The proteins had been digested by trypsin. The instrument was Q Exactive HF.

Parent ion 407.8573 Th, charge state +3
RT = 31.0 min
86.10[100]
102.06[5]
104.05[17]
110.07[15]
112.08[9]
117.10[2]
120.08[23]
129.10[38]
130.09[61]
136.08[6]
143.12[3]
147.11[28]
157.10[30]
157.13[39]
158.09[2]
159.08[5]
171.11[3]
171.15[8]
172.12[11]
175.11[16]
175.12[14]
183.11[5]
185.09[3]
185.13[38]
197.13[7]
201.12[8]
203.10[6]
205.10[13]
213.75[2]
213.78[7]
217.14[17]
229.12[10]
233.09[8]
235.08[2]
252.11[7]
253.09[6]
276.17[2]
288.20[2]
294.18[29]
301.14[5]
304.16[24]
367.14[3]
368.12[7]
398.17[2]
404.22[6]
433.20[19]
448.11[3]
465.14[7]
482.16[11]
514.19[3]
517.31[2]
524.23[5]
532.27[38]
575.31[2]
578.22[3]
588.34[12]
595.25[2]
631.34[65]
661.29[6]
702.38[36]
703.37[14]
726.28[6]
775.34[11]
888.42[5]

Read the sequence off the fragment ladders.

With a charge of 3+, the precursor at m/z 407.8573 amounts to 1220.550 Da as a neutral molecule.

y series | from C-terminus | start H2O + H+ (19.018):
y1 147.11: +128.09 = K
y2 294.18: +147.07 = F
y4 524.23: +230.05 = perhaps D + D
y5 661.29: +137.06 = H
y6 775.34: +114.05 = N
y7 888.42: +113.08 = L/I
From the final y ion to the full peptide (MH+): 333.14 = a mass that would fit F + W

That gives [333.14]LNH[230.05]FK; these steps do not settle the rest. Any L could be I.

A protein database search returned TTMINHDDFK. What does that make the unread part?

Gap 333.14 -> TTM (333.136)
Gap 230.05 -> DD (230.054)
Peptide mass: 1220.550 Da (calculated).

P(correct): 99%
Ions assigned: 86.10 -> immonium L/I, 104.05 -> immonium M, 110.07 -> immonium H, 120.08 -> immonium F, 129.10 -> y1-18, 130.09 -> y1-17, 147.11 -> y1, 175.11 -> a2, 185.09 -> b2-18, 203.10 -> b2, 276.17 -> y2-18, 294.18 -> y2, 367.14 -> internal NHD, 368.12 -> internal HDD, 482.16 -> internal NHDD, 524.23 -> y4, 661.29 -> y5, 775.34 -> y6, 888.42 -> y7
Likely interfering peptide: LDALTQR (2+), giving 175.12 -> y1, 229.12 -> b2, 404.22 -> y3, 517.31 -> y4, 588.34 -> y5, 703.37 -> y6